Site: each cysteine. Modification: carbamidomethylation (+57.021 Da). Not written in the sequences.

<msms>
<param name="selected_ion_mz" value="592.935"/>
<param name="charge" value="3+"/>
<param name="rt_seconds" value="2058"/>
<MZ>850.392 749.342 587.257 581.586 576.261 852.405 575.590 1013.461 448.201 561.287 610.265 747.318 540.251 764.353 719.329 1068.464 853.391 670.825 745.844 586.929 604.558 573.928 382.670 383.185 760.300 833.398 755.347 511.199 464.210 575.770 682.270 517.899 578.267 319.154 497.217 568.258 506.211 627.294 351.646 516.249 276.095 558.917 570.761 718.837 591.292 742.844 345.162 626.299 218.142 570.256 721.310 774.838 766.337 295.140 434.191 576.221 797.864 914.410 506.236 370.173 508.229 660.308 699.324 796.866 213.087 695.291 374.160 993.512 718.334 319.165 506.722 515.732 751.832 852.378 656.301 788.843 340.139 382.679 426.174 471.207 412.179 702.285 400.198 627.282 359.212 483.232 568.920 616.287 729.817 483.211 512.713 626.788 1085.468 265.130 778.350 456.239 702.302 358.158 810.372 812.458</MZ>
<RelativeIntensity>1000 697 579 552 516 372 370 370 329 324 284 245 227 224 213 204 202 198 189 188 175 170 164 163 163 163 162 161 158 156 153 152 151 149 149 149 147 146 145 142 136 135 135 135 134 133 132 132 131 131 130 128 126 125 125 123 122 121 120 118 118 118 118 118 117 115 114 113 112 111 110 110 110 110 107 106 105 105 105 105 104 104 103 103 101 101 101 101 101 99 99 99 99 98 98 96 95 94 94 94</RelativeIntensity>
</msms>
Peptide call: GQT(-18.01)CVVHYTGMLEDGK - toss-up, 55%
Fragment ions: 319.165 = y3; 358.158 = internal-LED; 374.160 = b7-NH3++; 382.679 = b7++; 400.198 = internal-VHY; 448.201 = y4; 464.210 = b8++; 511.199 = b5-NH3; 561.287 = y5; 573.928 = y15+++; 575.770 = y10++; 586.929 = parent-H2O+++; 587.257 = parent-NH3+++; 610.265 = b6-NH3; 616.287 = y11-H2O++; 627.294 = b6; 656.301 = b12-H2O++; 721.310 = b13-NH3++; 729.817 = b13++; 745.844 = y13-H2O++; 747.318 = b7-NH3; 749.342 = y7; 764.353 = b7; 778.350 = b14-H2O++; 850.392 = y8; 1013.461 = y9; 1068.464 = b10-NH3; 1085.468 = b10

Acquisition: The specimen is from Homo sapiens. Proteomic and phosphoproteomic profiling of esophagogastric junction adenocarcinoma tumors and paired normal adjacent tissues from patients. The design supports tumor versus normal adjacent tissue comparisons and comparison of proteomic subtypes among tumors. Recorded for this sample: material: esophagogastric junction tissue. Proteins were digested with trypsin. MS/MS acquired on autoflex.